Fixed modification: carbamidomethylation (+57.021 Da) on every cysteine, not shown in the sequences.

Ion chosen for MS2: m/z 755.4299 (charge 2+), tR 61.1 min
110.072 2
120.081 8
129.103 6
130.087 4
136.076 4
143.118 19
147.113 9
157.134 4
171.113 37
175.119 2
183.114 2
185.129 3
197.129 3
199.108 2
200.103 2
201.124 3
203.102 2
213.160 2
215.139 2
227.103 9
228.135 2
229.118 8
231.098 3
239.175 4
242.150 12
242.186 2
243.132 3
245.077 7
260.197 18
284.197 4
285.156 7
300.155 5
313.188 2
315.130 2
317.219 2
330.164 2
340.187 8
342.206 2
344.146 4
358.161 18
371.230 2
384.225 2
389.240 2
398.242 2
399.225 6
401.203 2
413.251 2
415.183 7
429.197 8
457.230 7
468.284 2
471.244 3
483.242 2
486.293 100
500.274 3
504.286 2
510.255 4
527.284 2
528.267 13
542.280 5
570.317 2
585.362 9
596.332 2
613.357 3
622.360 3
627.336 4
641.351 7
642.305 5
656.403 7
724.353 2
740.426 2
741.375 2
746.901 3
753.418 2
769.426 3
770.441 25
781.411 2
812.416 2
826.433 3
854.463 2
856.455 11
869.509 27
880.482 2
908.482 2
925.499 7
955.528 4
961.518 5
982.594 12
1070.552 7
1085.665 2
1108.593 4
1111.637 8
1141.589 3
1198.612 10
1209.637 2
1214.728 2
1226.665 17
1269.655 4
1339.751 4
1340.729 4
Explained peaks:
m/z 486.293: y4
m/z 171.113: b2
m/z 869.509: y8
m/z 770.441: y7
m/z 143.118: a2
m/z 260.197: y2
m/z 358.161: internal-IDE
m/z 1226.665: y11
m/z 528.267: b5
m/z 982.594: y9
m/z 585.362: y5
m/z 227.103: internal-PE
m/z 147.113: y1
m/z 340.187: internal-PEI
m/z 229.118: internal-ID
m/z 429.197: internal-AIDE
m/z 1111.637: y10
m/z 457.230: internal-DELV
m/z 641.351: b6
m/z 656.403: y6
m/z 285.156: internal-VNA
m/z 925.499: b9
m/z 245.077: internal-DE
m/z 399.225: b4
m/z 129.103: y1-H2O
m/z 300.155: internal-AID
m/z 1339.751: y12
m/z 284.197: b3
m/z 130.087: y1-NH3
m/z 510.255: b5-H2O
m/z 157.134: internal-AI-CO
m/z 471.244: internal-IDEL
m/z 201.124: internal-ID-CO
m/z 500.274: a5
m/z 243.132: internal-EL
m/z 185.129: internal-AI
m/z 613.357: a6
m/z 197.129: internal-VP
m/z 468.284: y4-H2O
m/z 342.206: internal-ELV
m/z 398.242: internal-LVNA
m/z 384.225: internal-VNAV
m/z 854.463: b8
m/z 740.426: b7
m/z 242.186: y2-H2O
m/z 215.139: internal-EL-CO
m/z 371.230: y3-H2O
m/z 199.108: internal-PE-CO
m/z 213.160: internal-LV
m/z 753.418: y7-NH3
m/z 389.240: y3
m/z 1209.637: y11-NH3
Candidate sequences:
- VAIDELVNAVPEIK	secure
Modifications: none | Explained intensity: 74% | Backbone bonds with an ion: 12 of 13 | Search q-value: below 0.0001 | From protein: asparaginase (ansB, A0A6L9JHK8) | Position in protein: 52-65 | Species: Photorhabdus laumondii | Stretches of unproven order: V1-A2
Another precursor seems to contribute: GLAAGADVSFGTFGLK, 2+, precursor 755.90. Ions: b3 242.150, b4 313.188, y3 317.219, y6 622.360, y7 769.426, y8 856.455, y9 955.528, y10 1070.552, y11 1141.589, y12 1198.612, y13 1269.655

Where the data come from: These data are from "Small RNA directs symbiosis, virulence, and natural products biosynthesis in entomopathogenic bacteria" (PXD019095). Sample species: Photorhabdus laumondii. Digestion was done with trypsin. Mass spectrometer used: Q Exactive.